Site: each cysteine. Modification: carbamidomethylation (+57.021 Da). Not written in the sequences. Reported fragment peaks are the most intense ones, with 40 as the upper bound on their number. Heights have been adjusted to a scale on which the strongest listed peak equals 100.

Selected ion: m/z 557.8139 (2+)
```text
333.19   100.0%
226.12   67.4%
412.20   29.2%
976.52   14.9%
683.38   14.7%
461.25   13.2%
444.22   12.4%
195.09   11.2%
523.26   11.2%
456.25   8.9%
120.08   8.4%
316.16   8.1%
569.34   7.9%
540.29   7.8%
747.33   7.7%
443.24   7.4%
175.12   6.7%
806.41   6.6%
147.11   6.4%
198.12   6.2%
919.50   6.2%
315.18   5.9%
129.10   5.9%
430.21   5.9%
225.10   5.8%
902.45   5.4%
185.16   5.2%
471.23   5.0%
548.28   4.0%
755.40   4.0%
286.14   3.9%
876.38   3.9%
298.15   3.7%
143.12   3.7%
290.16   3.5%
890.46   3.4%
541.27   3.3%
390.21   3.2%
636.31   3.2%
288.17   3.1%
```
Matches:
1) GEVVVIGATNR (fairly high, 90%)
Modifications: none | Formula: C47H83N15O16 | Mass error: -0.9 ppm | Explained intensity: 11% | Cleavages seen: 4 of 10 | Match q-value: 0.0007 | Organism: Caenorhabditis elegans | Order taken from the database: G1-V3, V4-G7, T9-N10
Annotated peaks:
* 461.25 = y4
* 444.22 = y4-NH3
* 443.24 = y4-H2O
* 175.12 = y1
* 286.14 = b3
* 390.21 = y3

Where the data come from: The biological source of the sample is Caenorhabditis elegans. The sample: material: embryos; treatment: heat stress (26 °C); extract: GFP-Trap immunoprecipitation. Proteins were subjected to digestion with trypsin. The peptide ions were fragmented by HCD; the mass spectrometer was Orbitrap Exploris 480.